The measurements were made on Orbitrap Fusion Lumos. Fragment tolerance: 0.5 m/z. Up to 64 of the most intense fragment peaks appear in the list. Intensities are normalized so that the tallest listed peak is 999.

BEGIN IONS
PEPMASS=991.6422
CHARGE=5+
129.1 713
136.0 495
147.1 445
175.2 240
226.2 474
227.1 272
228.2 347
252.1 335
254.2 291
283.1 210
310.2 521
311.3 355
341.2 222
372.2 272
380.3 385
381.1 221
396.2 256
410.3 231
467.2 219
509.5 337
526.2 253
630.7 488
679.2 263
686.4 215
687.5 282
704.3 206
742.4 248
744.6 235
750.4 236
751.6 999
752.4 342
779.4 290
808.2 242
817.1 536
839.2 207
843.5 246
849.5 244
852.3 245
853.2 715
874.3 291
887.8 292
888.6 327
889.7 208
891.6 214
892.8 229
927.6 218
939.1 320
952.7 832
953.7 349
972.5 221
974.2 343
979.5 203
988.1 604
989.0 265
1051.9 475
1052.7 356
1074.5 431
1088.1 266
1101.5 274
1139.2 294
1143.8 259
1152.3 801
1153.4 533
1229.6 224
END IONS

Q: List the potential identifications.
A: RPRPHDEELEIEMAAEAQAEPKDGS(ph)PDAPAT(ph)PEKEEVAFSEYK
Conf.: high

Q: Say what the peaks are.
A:
a1 or y1-H2O	129.1
imm. Y	136.0
y1	147.1
a2	226.2
b2	254.2
y2	310.2
b6^2	380.3
b3	410.3
b8^2	509.5
y4	526.2
b10^2	630.7
y6	744.6
b12^2	751.6
b13^2	817.1
y7	843.5
b7	888.6
b7 iso1	889.7
b16^2	952.7
y8	972.5
b30-H3PO4^3	1074.5
y9	1101.5
b20^2 or y31^3	1152.3
y10	1229.6

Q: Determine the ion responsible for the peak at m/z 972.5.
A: m/z 972.5 represents y8, namely the last 8 residues (EVAFSEYK), charge 1+.

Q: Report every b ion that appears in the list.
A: b2, b3, b6, b7, b8, b10, b12, b13 and b16.

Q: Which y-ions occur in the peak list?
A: y1, y2, y4, y6, y7, y8, y9 and y10.

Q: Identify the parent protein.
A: Microtubule-associated protein 2 (Map2, P20357), residues 1328 to 1370.